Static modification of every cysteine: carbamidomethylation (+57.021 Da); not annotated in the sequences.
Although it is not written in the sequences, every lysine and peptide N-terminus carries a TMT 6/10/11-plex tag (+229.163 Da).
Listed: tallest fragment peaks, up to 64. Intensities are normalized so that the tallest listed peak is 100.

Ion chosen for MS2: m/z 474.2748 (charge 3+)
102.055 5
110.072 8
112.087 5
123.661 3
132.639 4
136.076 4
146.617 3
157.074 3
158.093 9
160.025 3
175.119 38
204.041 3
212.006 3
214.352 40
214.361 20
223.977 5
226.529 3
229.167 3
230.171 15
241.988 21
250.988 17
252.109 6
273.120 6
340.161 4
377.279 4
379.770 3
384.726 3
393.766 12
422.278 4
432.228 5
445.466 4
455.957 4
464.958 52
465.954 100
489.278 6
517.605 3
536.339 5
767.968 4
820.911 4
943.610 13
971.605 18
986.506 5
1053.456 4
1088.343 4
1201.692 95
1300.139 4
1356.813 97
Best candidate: AGAKGQQM[+15.9949]R, 90%
Calculated monoisotopic mass: 1419.8022 Da
Matched intensity: 17%
Source protein: Probable rRNA-processing protein EBP2 (EBNA1BP2, Q99848)
Taxon: Homo sapiens
Neutral mass: 1419.803 Da
Order taken from the database: A1-K4, Q7-M8
Fragment assignments: 112.087: imm R-NH3 | 158.093: y1-NH3+ | 175.119: y1+ | 230.171: cleaved tag | 393.766: b4++ | 422.278: b5++ | 943.610: a6+ | 971.605: b6+

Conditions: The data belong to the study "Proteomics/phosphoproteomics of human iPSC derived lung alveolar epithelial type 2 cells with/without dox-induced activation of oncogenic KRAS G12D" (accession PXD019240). The biological source of the sample is Homo sapiens. Recorded for this sample: strain: iPSC line with NKX2-1 GFP and SFTPC tdTomato reporters; material: iPSC-derived alveolar epithelial type 2 cells; genotype: doxycycline-inducible KRAS G12D in AAVS1; extract: whole proteome; tmt mix: doxycycline vs vehicle. For digestion, trypsin was used. Acquisition was done on Q Exactive HF-X. Fragment m/z values are singly charged equivalents where a charge could be assigned, and as recorded otherwise.